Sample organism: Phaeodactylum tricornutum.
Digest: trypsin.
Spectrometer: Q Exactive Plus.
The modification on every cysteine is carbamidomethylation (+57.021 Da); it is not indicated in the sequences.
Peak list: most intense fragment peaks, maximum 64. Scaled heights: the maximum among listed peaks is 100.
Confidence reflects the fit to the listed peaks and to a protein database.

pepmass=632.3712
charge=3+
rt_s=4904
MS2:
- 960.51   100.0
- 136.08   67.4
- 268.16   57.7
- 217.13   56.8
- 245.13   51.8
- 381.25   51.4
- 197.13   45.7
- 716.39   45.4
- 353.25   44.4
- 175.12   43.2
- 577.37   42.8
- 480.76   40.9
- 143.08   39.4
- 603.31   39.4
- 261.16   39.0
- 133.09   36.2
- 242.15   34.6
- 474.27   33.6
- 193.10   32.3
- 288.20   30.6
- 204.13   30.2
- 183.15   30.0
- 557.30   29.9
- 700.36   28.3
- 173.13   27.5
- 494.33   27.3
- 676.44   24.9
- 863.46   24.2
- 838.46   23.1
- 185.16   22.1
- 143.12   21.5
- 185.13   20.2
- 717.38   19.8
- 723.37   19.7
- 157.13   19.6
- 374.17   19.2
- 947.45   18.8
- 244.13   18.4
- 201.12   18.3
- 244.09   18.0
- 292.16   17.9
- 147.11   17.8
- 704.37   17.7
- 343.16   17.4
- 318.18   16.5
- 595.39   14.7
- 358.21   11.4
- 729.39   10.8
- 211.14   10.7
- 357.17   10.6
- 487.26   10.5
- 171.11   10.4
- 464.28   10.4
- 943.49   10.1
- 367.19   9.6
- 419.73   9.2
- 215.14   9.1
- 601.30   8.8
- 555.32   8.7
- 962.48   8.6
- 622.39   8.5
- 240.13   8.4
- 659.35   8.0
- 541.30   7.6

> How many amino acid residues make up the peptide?
Peptide length = 18 residues.

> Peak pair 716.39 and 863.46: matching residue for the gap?
The step is 147.07; phenylalanine (F) has residue mass 147.07 and matches it.

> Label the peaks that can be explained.
y_1 (147.11), y_2 (261.16), y_4 (474.27), y_5 (603.31), y_6 (716.39), y_7 (863.46), y_8 (960.51), y_8++ (480.76), b_2 (143.08), b_3 (242.15), b_7 (622.39), y_2-NH3 (244.13), y_8-NH3 (943.49), internal-AVP (268.16), internal-ENV (343.16), internal-IEN (357.17), internal-PFI (358.21), internal-AVPL (381.25), internal-PFIE (487.26), internal-PLGLI (494.33), internal-PFIENV (700.36)

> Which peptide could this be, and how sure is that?
1) AAVPLGLITVPFIENVNK (prob. 0.99)

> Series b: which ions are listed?
b2, b3 and b7.

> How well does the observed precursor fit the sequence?
With a calculated m/z of 632.3715, the error comes to -0.5 ppm.